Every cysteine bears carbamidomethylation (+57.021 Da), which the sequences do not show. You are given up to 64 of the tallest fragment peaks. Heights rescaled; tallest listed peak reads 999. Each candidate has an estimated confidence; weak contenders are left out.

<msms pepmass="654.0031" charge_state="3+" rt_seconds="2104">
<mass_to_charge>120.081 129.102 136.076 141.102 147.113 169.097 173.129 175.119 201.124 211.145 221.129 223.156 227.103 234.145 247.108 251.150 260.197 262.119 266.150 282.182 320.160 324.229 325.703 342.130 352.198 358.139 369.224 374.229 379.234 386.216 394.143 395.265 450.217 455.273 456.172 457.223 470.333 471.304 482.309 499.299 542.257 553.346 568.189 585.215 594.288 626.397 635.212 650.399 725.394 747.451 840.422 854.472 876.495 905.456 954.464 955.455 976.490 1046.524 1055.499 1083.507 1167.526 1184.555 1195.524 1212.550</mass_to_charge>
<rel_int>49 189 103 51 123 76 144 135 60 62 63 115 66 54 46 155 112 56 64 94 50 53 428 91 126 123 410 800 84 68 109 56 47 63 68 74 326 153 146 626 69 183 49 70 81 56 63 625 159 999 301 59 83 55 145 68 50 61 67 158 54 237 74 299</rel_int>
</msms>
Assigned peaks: 175.119 = y1 +R, 369.224 = y3 +PP, 482.309 = y4 +L, 553.346 = y5 +A, 650.399 = y6 +P, 325.703 = y6^2+, 747.451 = y7 +P, 374.229 = y7^2+, 876.495 = y8 +E, 386.216 = b3 +RQT, 499.299 = b4 +L, 725.394 = b6 +PE, 840.422 = b7 +D, 954.464 = b8 +N, 1083.507 = b9 +E, 542.257 = b9^2+, 1212.550 = b10 +E, 352.198 = y3-NH3, 1195.524 = b10-NH3, 471.304 = a4, 1184.555 = a10, 141.102 = internal-PA-CO, 169.097 = internal-PA, 211.145 = internal-LP, 227.103 = internal-PE, 266.150 = internal-PPA, 282.182 = internal-PAL, 342.130 = internal-PED, 379.234 = internal-PPAL, 456.172 = internal-PEDN, 585.215 = internal-PEDNE
First choice: RQTLPEDNEEPPALPPR selected as M+1
Match confidence: 90%
Runners-up: n/a
Formula: C84H135N25O29
Monoisotopic mass: 1957.9858 Da
Share of listed intensity explained: 71%
Protein match: Hematopoietic lineage cell-specific protein (HCLS1, P14317)
Residues: 331-347
Taxon: Homo sapiens
Neutral mass: 1958.987 Da (M+1 peak)

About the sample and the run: Derived from Homo sapiens. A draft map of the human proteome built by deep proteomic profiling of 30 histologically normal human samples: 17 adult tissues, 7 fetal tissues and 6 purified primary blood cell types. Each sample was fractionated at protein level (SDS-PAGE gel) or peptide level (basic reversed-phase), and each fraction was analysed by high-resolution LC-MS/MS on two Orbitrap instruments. Experimental condition: clinical group: histologically normal; time: adult; material: CD4+ T cells; extract: basic reversed-phase peptide fractionation; method: basic reversed-phase fractionation, LTQ Orbitrap Elite; fraction: 11. The fragmentation method was HCD.